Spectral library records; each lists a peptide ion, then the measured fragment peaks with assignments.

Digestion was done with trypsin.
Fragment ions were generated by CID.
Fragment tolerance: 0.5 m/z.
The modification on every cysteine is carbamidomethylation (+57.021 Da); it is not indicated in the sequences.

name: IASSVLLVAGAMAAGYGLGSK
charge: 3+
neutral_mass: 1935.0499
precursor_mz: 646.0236
Mz: [291.0, 404.1, 408.1, 426.2, 444.2, 461.2, 514.4, 535.5, 538.7, 541.3, 556.2, 557.3, 566.2, 571.1, 574.3, 580.1, 586.2, 591.4, 593.0, 593.8, 597.8, 606.1, 607.0, 610.2, 611.2, 617.7, 619.4, 620.5, 624.1, 625.1, 627.3, 628.4, 629.2, 629.9, 633.2, 634.3, 636.5, 637.4, 664.9, 675.0, 681.3, 682.3, 684.2, 710.2, 729.1, 730.0, 738.4, 752.3, 753.3, 755.7, 757.3, 763.3, 767.0, 773.4, 778.3, 779.0, 779.9, 783.2, 790.5, 795.7, 823.4, 854.4, 876.5, 895.4]
intensity: [12, 11, 14, 10, 16, 13, 10, 11, 15, 11, 10, 11, 21, 12, 13, 32, 13, 13, 32, 22, 22, 14, 14, 14, 22, 13, 15, 13, 27, 12, 37, 100, 53, 15, 11, 47, 24, 21, 13, 11, 48, 22, 15, 26, 11, 13, 27, 17, 14, 14, 12, 22, 14, 11, 53, 17, 11, 19, 14, 10, 25, 12, 15, 14]
assignment: ["y3", "y4", null, null, null, "y5", null, null, null, null, null, "b12++", null, null, null, null, null, null, "b13++", null, null, null, null, null, null, null, null, null, "y6", "y6 M+1", "y14++", "b14++", null, null, null, null, null, null, null, null, "y7", "y7 M+1", "b7", null, null, null, "b16++", "y8", null, null, null, null, "b17++", null, null, null, null, null, null, null, "y9 or b18++", "b9", "y19++", "b20++"]
Chance of being right: 0.99

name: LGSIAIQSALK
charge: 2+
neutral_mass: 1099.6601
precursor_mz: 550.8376
Mz: [171.1, 251.1, 328.0, 336.2, 353.2, 367.1, 371.2, 381.2, 385.0, 393.8, 418.3, 424.2, 431.2, 436.3, 442.3, 446.1, 450.3, 457.0, 458.2, 459.2, 465.8, 466.9, 493.3, 502.4, 503.1, 504.2, 512.3, 514.1, 515.4, 529.4, 532.1, 533.1, 534.0, 536.1, 537.1, 540.1, 541.1, 541.9, 542.8, 581.3, 591.3, 595.4, 597.8, 599.2, 615.5, 623.2, 631.9, 657.4, 658.4, 659.3, 660.3, 701.8, 704.2, 705.4, 716.3, 730.3, 731.4, 754.3, 755.2, 770.3, 771.1, 899.4, 904.4, 930.4]
intensity: [10, 14, 12, 13, 11, 11, 11, 10, 10, 34, 14, 11, 14, 15, 14, 10, 28, 18, 11, 33, 21, 10, 17, 15, 9, 20, 19, 53, 9, 12, 11, 33, 18, 10, 15, 20, 14, 100, 84, 9, 57, 46, 86, 14, 11, 29, 13, 36, 10, 27, 11, 43, 27, 10, 9, 32, 16, 37, 9, 12, 9, 9, 38, 11]
assignment: ["b2", null, null, null, "b4-H2O", null, "b4", null, null, null, "y4", null, null, null, "b5", null, null, null, null, null, "y9++", null, null, null, null, null, null, null, null, null, null, null, null, null, null, null, null, "p-H2O++", null, null, null, null, null, null, null, null, null, null, null, "y6", "y6 M+1", null, null, null, null, "y7", "y7 M+1", null, null, "b8", null, null, null, "y9"]
Chance of being right: 0.98

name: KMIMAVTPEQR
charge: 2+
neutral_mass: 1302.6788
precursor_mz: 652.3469
Mz: [260.1, 303.2, 355.2, 356.2, 368.0, 373.2, 384.0, 409.0, 415.2, 425.0, 426.1, 504.2, 505.3, 506.1, 529.2, 530.3, 544.9, 546.1, 559.6, 575.2, 576.2, 577.4, 581.5, 590.9, 595.0, 598.2, 617.2, 621.1, 630.3, 631.2, 632.2, 633.9, 635.0, 636.0, 637.2, 640.1, 642.6, 643.7, 644.6, 674.3, 675.3, 676.2, 723.5, 729.4, 730.4, 731.5, 734.0, 775.4, 776.4, 800.4, 801.3, 838.6, 868.2, 931.4, 932.5, 933.4, 1001.5, 1002.5, 1003.5, 1044.4, 1045.6, 1175.4, 1176.5, 1177.5]
intensity: [12, 39, 17, 18, 44, 18, 12, 11, 11, 44, 35, 20, 13, 10, 98, 28, 26, 40, 23, 42, 22, 12, 12, 12, 10, 17, 11, 9, 100, 38, 18, 35, 98, 25, 18, 19, 33, 76, 26, 42, 21, 11, 16, 63, 26, 20, 9, 41, 20, 72, 41, 31, 10, 48, 48, 11, 29, 14, 10, 47, 33, 38, 22, 14]
assignment: ["b2", "y2", "b3-H2O", "b3-NH3", null, "b3", null, null, "y3-NH3", null, null, "b4", null, null, "y4", "y4 M+1", null, null, null, "b5", null, null, null, null, null, null, null, null, "y5", "y5 M+1", null, null, null, null, null, null, null, null, null, "b6", "b6 M+1", null, null, "y6", "y6 M+1", null, null, "b7", "b7 M+1", "y7", "y7 M+1", null, null, "y8", null, null, "b9", "b9 M+1", null, "y9", "y9 M+1", "y10", "y10 M+1", null]
Chance of being right: 0.99

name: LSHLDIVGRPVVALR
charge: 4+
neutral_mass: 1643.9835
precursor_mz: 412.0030
Mz: [201.1, 213.1, 229.1, 283.8, 296.6, 297.3, 301.1, 308.2, 322.2, 323.0, 323.9, 326.3, 327.3, 335.0, 340.3, 350.7, 353.1, 354.9, 359.2, 360.4, 365.1, 366.8, 369.0, 375.7, 380.8, 381.9, 382.7, 389.6, 393.3, 394.1, 395.0, 396.3, 397.4, 401.5, 402.8, 403.7, 405.8, 406.9, 434.4, 435.4, 436.4, 482.2, 483.9, 484.9, 486.0, 511.5, 512.3, 514.7, 517.1, 530.1, 531.2, 535.2, 540.5, 566.2, 582.2, 592.2, 593.2, 594.4, 595.1, 643.3, 644.4, 665.2, 679.4, 680.3]
intensity: [6, 3, 4, 7, 7, 3, 5, 9, 6, 14, 4, 13, 3, 3, 4, 7, 6, 3, 6, 6, 3, 4, 3, 14, 3, 3, 4, 7, 3, 7, 11, 3, 4, 7, 9, 6, 4, 3, 100, 12, 3, 4, 48, 12, 5, 37, 6, 4, 4, 6, 3, 4, 9, 11, 3, 10, 4, 20, 6, 7, 3, 3, 11, 4]
assignment: ["b2", null, null, null, null, null, null, null, null, "y9+++", null, null, null, null, null, null, null, null, "y3", null, null, null, null, null, null, null, null, null, null, null, null, null, null, null, null, null, null, null, "y8++", null, null, null, "y9++", null, null, "y14+++", null, null, null, null, null, null, "y10++", "b5", null, null, null, "b11++", null, null, null, null, "b6 or b13++", null]
Chance of being right: 0.99